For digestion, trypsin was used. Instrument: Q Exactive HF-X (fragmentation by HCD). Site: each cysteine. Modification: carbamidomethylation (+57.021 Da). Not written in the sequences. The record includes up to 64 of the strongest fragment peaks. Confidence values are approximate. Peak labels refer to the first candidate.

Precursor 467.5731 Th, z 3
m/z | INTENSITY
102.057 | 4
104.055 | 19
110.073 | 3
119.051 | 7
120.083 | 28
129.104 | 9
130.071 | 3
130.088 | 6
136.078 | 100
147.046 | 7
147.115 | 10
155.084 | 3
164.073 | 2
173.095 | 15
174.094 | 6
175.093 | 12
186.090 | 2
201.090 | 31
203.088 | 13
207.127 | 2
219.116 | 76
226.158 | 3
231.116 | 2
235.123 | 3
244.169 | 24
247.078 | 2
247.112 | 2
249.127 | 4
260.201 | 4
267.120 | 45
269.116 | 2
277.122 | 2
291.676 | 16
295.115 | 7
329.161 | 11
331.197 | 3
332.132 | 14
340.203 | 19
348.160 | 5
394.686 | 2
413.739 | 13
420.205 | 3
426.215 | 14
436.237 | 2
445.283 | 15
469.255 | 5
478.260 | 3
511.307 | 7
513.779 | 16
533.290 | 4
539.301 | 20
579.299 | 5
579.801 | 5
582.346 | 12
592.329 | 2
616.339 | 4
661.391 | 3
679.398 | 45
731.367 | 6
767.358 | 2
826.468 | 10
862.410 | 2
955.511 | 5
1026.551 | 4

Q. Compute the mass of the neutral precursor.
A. The neutral mass is 1399.697 Da, from (m/z − 1.00728) × 3.

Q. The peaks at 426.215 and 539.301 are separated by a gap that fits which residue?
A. A difference of 113.086 is observed; it matches leucine or isoleucine (L/I), residue mass 113.084.

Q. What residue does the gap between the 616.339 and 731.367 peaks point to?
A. For a gap of 115.028, the match is aspartate (D), with residue mass 115.027.

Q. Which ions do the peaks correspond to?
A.
244.169: y2
539.301: b5
104.055: imm M
426.215: b4
329.161: b3
147.115: y1
129.104: y1-H2O
511.307: a5
731.367: y7
130.088: y1-NH3
616.339: y6
226.158: y2-H2O
862.410: y8
767.358: b7-H2O

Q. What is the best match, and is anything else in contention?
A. RGDPLMDGSIDPK
Confidence: very high, 99%
Also possible: none found

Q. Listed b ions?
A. b3, b4 and b5.

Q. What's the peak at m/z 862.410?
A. The signal at m/z 862.410 corresponds to y8, namely the last 8 residues (MDGSIDPK), charge 1+.